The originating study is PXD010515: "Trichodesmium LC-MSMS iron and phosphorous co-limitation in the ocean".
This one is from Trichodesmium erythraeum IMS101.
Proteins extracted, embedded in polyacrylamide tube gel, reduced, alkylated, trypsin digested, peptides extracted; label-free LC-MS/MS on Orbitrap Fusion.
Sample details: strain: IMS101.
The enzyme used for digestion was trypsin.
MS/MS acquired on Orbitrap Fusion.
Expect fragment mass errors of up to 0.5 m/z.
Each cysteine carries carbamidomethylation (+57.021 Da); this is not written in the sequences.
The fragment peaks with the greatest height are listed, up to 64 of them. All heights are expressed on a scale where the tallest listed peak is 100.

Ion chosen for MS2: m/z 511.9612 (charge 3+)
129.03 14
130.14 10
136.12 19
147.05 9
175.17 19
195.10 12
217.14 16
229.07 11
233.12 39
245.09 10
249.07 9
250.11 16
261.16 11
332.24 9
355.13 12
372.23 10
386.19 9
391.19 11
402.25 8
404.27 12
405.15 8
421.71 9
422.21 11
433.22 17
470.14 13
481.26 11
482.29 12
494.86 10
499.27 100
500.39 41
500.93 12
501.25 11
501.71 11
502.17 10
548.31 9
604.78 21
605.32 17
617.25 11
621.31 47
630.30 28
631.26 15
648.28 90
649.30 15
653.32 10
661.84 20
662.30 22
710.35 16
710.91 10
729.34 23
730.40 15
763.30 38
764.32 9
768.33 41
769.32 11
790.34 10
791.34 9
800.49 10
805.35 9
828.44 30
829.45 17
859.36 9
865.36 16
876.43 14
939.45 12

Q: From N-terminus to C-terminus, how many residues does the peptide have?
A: It contains 13 residues.

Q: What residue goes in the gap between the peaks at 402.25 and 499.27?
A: The interval measures 97.02 and matches proline (P), residue mass 97.05.

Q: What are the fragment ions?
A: y1 175.17; y3 402.25; y4 499.27; y5 630.30; y6 729.34; y7²⁺ 421.71; y8 939.45; y9²⁺ 548.31; y10²⁺ 604.78; y11²⁺ 661.84; y12²⁺ 710.35; b7 805.35; y4-H2O 481.26; y4-NH3 482.29; b2-NH3 195.10; y4 iso1 500.39

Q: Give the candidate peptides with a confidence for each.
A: NPNIRPLVMPINR
Probability: 99%
Alternative assignments: none

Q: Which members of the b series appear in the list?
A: b7.